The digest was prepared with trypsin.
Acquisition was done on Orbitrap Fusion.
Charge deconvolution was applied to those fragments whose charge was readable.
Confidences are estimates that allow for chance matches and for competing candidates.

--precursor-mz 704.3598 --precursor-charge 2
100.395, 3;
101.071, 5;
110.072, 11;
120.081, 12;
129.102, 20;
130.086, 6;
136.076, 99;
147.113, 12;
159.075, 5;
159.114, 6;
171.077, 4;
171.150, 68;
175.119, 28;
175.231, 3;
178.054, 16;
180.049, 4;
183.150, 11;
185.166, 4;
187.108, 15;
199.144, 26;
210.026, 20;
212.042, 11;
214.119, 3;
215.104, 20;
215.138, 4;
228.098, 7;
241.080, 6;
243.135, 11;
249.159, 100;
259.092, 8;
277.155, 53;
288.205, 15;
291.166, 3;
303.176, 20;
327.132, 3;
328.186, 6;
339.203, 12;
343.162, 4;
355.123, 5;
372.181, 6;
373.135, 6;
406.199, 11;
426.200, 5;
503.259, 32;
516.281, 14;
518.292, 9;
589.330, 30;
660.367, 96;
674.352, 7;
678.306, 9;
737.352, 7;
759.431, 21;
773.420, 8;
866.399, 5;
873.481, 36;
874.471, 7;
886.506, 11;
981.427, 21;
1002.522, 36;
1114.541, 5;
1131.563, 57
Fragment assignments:
175.119: y(1) +R
288.205: y(2) +L
518.292: y(4) +TE
589.330: y(5) +A
660.367: y(6) +A
759.431: y(7) +V
873.481: y(8) +N
1002.522: y(9) +E
1131.563: y(10) +E
277.155: b(2) +YL
406.199: b(3) +E
1114.541: y(10)-NH3
249.159: a(2)
214.119: int. NV
215.138: int. LE-CO
241.080: int. EE-H2O
243.135: int. LE
259.092: int. EE
343.162: int. ENV
355.123: int. EEN-H2O
373.135: int. EEN
136.076: Y immonium
Interpretation: YLEENVAATELR (0.99)
Elemental formula: C61H98N16O22 | Precursor error: +0.6 ppm | Intensity explained: 58% | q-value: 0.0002 | Residues the ladder does not order: Y1-L2, T9-E10